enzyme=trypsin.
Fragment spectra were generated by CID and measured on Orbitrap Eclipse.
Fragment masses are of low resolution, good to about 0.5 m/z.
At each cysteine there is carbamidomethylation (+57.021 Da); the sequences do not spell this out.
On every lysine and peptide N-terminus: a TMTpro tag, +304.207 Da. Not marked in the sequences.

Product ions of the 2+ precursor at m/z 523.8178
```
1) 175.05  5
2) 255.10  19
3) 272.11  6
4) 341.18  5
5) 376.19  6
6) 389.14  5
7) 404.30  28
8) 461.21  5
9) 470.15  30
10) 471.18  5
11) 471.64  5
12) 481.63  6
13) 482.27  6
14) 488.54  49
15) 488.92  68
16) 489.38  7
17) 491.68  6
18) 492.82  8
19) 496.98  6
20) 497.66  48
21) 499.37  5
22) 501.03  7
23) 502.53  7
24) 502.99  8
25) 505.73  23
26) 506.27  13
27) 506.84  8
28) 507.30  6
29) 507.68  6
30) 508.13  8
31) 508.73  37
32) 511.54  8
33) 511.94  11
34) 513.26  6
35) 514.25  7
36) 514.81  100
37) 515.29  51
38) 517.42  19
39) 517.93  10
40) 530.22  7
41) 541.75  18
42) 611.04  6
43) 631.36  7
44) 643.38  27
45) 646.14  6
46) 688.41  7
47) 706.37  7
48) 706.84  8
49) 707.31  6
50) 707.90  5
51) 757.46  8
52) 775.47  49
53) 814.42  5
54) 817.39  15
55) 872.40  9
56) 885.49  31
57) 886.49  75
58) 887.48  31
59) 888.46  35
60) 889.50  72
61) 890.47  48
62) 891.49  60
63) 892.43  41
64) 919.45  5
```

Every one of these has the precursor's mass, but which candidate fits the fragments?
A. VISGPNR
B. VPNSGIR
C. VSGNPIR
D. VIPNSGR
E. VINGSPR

E (VINGSPR). b and y ions matched: 6 for A, 5 for B, 6 for C, 6 for D and 10 for E.

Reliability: very high, 99%
Interpreted peaks:
| m/z | ion |
|---|---|
| 175.05 | y1 |
| 255.10 | y2-NH3 |
| 272.11 | y2 |
| 341.18 | y3-H2O |
| 376.19 | a1 |
| 404.30 | b1 |
| 499.37 | b2-H2O |
| 513.26 | y5-NH3 |
| 514.81 | p-H2O++ |
| 517.42 | b2 |
| 530.22 | y5 |
| 631.36 | b3 |
| 643.38 | y6 |
| 688.41 | b4 |
| 757.46 | b5-H2O |
| 775.47 | b5 |
| 872.40 | b6 |